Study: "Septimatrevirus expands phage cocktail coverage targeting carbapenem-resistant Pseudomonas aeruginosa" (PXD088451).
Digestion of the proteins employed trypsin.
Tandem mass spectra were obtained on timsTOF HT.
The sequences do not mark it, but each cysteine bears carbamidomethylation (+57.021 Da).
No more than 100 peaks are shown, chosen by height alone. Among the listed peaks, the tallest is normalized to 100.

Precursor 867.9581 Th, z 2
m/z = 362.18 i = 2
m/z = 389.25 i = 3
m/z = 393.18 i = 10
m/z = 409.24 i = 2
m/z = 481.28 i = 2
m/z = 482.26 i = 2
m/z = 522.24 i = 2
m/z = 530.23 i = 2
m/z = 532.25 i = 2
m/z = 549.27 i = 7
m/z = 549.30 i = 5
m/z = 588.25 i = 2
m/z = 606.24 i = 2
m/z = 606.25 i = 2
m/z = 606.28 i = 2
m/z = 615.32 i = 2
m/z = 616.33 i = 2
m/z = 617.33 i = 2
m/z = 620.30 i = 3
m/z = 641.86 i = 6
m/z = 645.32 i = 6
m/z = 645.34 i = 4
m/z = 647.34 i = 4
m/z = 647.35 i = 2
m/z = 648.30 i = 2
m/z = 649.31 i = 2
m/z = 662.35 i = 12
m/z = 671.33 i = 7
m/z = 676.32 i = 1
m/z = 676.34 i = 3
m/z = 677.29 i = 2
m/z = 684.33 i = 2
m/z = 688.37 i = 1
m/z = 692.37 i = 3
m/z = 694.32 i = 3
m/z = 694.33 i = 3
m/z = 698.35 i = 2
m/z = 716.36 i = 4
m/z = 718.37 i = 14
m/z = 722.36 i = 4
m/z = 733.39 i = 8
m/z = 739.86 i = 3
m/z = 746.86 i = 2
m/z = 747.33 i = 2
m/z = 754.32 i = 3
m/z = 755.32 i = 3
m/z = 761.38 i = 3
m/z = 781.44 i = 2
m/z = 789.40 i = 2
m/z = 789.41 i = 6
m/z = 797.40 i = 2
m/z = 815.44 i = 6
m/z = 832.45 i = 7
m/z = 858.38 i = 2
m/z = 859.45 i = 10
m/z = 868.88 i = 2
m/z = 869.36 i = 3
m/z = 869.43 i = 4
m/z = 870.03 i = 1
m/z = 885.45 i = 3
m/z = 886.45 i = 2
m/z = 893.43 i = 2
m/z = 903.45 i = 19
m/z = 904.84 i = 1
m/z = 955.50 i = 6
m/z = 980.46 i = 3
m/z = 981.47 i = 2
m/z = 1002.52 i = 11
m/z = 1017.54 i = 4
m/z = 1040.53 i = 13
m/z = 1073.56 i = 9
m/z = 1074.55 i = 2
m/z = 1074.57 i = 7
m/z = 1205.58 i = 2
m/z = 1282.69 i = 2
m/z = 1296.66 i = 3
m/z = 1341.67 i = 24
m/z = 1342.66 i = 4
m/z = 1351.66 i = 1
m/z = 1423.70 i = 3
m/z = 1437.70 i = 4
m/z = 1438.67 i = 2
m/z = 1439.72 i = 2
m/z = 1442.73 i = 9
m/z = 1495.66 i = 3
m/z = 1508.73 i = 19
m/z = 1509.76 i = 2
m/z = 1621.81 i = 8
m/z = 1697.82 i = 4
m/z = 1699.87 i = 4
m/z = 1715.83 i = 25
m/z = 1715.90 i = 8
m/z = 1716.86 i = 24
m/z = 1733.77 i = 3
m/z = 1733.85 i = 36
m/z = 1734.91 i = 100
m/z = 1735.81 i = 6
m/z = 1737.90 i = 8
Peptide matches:
1. LLASNYAVNAAEETLR (prob. 0.99)
Modified residues: none | Calculated monoisotopic mass: 1733.8948 Da | Precursor mass error: +3.9 ppm | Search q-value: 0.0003 | Precursor neutral mass: 1733.902 Da
What each peak is: 389.25 = y3; 481.28 = b5-H2O; 482.26 = b5-NH3; 645.32 = b6-NH3; 647.34 = y5; 662.35 = b6; 716.36 = b7-NH3; 718.37 = y6; 733.39 = b7; 789.41 = y7; 815.44 = b8-NH3; 832.45 = b8; 859.45 = precursor-NH3(2+); 885.45 = y8-H2O; 903.45 = y8; 1002.52 = y9; 1017.54 = b10; 1073.56 = y10; 1074.55 = y10 13C; 1074.57 = y10 13C; 1437.70 = y13; 1508.73 = y14; 1621.81 = y15; 1734.91 = precursor
Probably co-isolated: QYTPGFPGDLIEDGPK [z=2] - 393.18 = b3; 694.32 = b6; 886.45 = y8; 1040.53 = y10; 1341.67 = y13; 1442.73 = y14